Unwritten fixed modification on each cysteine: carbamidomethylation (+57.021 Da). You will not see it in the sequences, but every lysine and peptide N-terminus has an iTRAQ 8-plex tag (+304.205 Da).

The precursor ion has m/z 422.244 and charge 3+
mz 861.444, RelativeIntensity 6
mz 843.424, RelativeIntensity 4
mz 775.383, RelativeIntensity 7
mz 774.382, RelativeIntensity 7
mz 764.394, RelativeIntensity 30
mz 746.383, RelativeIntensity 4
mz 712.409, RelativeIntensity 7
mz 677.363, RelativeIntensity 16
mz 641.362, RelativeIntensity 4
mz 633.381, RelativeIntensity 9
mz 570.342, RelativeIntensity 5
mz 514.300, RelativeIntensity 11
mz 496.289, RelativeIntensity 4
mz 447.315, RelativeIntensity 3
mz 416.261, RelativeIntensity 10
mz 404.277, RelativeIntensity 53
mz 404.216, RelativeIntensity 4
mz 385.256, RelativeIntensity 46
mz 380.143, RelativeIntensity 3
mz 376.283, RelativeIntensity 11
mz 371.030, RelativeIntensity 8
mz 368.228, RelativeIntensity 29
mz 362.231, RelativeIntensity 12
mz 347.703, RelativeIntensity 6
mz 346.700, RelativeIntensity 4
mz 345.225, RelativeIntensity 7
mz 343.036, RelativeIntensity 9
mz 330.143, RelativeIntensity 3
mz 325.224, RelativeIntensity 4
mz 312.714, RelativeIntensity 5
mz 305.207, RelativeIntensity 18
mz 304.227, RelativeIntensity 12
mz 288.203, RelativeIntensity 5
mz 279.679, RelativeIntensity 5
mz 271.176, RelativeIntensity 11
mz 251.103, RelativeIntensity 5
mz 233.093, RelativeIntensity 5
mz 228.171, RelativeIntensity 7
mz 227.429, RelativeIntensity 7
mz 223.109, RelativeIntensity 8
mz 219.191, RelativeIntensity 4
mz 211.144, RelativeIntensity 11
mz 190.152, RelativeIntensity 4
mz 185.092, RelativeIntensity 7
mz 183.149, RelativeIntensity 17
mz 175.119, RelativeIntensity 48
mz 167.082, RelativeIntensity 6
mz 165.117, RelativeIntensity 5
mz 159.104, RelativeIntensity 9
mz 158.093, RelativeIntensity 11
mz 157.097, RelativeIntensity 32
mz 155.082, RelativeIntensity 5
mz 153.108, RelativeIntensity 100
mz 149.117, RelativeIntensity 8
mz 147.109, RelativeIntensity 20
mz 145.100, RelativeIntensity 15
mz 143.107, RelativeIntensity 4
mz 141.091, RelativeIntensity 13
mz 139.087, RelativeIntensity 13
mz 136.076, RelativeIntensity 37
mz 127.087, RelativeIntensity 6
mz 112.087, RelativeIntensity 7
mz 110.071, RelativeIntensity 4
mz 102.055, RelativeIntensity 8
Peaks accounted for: y1 +R = 175.119, y2 +L = 288.203, y3 +P = 385.256, y4 +E = 514.300, y5 +Y = 677.363, y6 +S = 764.394, y7 +P = 861.444, b1 +V = 404.277, y1-NH3 = 158.093, y2-NH3 = 271.176, y3-NH3 = 368.228, y4-H2O = 496.289, y6-H2O = 746.383, a1 = 376.283, int PS-CO = 157.097, int PS-H2O = 167.082, int PL-CO = 183.149, int PS = 185.092, int PL = 211.144, int SY-CO = 223.109, int SY-H2O = 233.093, int SY = 251.103, int SYE = 380.143, imm(E) = 102.055, imm(R-NH3) = 112.087, imm(Y) = 136.076
Peptide: VPSYEPLR (prob. 99%)
Mods: only the fixed ones | Molecular formula: C51[13C]7H93N14[15N]O16 | Cleavages seen: 7 of 7 | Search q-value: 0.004 | Precursor neutral mass: 1263.710 Da | Stretches of unproven order: none

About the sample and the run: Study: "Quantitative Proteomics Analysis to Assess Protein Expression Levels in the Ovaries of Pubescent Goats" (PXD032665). The sample originates from Capra hircus. Experimental condition: strain: Anhui white goat; material: ovary; itraq mix: prepubertal and pubertal ovaries. Proteins were proteolysed with trypsin. Mass spectrometer: Q Exactive HF.